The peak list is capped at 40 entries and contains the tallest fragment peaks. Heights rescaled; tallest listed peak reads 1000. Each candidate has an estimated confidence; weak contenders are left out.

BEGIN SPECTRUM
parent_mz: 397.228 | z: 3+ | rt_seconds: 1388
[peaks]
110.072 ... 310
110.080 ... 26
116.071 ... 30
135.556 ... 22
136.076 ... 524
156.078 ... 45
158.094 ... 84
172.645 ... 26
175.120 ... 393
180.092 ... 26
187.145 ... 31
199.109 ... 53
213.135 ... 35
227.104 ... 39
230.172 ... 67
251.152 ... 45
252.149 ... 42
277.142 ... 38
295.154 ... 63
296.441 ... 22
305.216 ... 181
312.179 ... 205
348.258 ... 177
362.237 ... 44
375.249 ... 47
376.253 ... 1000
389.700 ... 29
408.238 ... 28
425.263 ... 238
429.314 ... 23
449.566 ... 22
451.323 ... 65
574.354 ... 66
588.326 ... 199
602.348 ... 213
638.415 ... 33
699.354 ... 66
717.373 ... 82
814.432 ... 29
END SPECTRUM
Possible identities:
1. (+304.21)-APEYLHR: confident
Backbone bonds with an ion: 6 of 6
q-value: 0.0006
Protein match: Ras GTPase-activating protein-binding protein 2 (G3bp2, P97379)
Location: 26-32
Order not fixed by the main ion series: none
Assignments:
110.072 immonium H
136.076 immonium Y
158.094 y1-NH3
175.120 y1
199.109 internal PE-CO
213.135 y3^2
227.104 internal PE
251.152 internal LH
295.154 y2-NH3
305.216 whole tag
312.179 y2
348.258 a1
376.253 b1
408.238 y3-NH3
425.263 y3
574.354 a3
588.326 y4
602.348 b3
699.354 y5-H2O
717.373 y5
814.432 y6

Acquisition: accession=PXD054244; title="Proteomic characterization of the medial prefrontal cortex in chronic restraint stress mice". Material from Mus musculus was analysed. Conditions of this sample: material: medial prefrontal cortex. Peptides were produced with trypsin as the protease. The instrument used was Orbitrap Fusion Lumos.